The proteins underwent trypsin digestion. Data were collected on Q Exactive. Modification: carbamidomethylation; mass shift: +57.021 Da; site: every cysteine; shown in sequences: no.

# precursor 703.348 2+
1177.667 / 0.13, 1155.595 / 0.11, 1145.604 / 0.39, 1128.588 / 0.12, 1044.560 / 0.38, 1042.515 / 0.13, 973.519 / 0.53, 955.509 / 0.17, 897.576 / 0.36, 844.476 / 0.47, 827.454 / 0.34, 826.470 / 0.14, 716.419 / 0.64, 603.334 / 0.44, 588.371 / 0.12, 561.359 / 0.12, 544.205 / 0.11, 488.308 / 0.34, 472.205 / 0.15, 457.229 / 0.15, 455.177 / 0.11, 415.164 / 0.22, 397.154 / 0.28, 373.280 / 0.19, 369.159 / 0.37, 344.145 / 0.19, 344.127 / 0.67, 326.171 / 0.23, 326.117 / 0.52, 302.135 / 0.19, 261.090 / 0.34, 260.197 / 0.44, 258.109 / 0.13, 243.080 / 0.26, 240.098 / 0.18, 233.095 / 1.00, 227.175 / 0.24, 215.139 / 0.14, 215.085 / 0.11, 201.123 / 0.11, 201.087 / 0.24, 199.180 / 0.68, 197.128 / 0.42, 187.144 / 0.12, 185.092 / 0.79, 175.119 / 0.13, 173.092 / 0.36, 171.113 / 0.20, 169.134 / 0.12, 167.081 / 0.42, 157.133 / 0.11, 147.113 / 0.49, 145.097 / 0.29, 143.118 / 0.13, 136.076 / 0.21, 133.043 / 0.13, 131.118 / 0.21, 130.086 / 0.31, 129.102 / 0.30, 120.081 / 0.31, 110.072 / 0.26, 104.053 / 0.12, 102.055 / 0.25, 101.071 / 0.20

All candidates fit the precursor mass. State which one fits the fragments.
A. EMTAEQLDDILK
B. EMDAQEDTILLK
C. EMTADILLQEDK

The answer is A. A count of matched b and y ions gives 11 for A, 5 for B and 5 for C.

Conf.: secure
Assignments:
147.113,y1
260.197,y2
373.280,y3
488.308,y4
603.334,y5
716.419,y6
844.476,y7
973.519,y8
1044.560,y9
1145.604,y10
261.090,b2
129.102,y1-H2O
130.086,y1-NH3
826.470,y7-H2O
827.454,y7-NH3
955.509,y8-H2O
243.080,b2-H2O
344.127,b3-H2O
415.164,b4-H2O
544.205,b5-H2O
102.055,a1
233.095,a2
145.097,int. TA-CO
173.092,int. TA
199.180,int. IL-CO
201.087,int. AE
227.175,int. IL
240.098,int. EQ-H2O
258.109,int. EQ
302.135,int. TAE
344.145,int. LDD
457.229,int. LDDI
472.205,int. QLDD
101.071,Imm-Q
104.053,Imm-M